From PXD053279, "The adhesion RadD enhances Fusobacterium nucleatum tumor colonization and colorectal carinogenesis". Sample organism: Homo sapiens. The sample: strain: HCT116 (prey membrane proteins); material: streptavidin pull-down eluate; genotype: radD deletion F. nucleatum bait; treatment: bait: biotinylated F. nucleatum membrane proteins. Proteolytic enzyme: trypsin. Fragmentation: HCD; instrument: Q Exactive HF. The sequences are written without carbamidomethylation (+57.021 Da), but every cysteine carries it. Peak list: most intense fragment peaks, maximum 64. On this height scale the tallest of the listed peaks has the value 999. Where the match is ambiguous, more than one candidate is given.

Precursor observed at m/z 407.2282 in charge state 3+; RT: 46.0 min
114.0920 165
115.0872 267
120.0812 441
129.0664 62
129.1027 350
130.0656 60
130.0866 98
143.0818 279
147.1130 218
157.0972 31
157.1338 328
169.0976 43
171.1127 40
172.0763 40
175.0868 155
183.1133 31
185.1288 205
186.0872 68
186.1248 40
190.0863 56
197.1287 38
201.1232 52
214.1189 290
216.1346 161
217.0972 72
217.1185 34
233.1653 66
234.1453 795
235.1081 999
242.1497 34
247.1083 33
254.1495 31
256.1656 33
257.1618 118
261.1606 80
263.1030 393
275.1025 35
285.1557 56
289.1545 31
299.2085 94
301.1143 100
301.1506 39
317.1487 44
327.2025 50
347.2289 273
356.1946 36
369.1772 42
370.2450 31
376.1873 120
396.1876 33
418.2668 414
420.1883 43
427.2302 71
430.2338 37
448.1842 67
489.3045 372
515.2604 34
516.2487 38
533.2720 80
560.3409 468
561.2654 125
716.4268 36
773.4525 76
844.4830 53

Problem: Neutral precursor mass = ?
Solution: Neutral mass: 1218.663 Da; formula: (m/z − 1.00728) × 3.

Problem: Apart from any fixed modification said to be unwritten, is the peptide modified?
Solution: Modifications to report: none.

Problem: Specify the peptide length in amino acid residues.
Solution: A total of 13 residues.

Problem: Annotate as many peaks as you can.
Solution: 235.11 -> a2 | 234.15 -> y2 | 560.34 -> y6 | 120.08 -> immonium F | 418.27 -> y4 | 263.10 -> b2 | 489.30 -> y5 | 129.10 -> y1-H2O | 157.13 -> int LA-CO | 214.12 -> int GGV | 143.08 -> int AA | 347.23 -> y3 | 115.09 -> int AA-CO | 147.11 -> y1 | 185.13 -> int LA | 216.13 -> y2-H2O | 561.27 -> b6 | 376.19 -> b3 | 130.09 -> y1-NH3 | 533.27 -> a6 | 261.16 -> int FL | 773.45 -> y9 | 186.09 -> int AGG | 233.17 -> int FL-CO | 129.07 -> int AG | 285.16 -> int AGGV | 844.48 -> y10 | 201.12 -> y4-NH3++ | 327.20 -> int AAAI | 171.11 -> int VA | 716.43 -> y8 | 217.12 -> y2-NH3 | 242.15 -> int LAG | 256.17 -> int AAI | 157.10 -> int GV

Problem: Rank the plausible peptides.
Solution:
  DFLAGGVAAAISK (confidence 99%)

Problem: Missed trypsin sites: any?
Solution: It has none.

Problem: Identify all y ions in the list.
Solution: y1, y2, y3, y4, y5, y6, y8, y9 and y10.

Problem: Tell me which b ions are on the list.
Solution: b2, b3 and b6.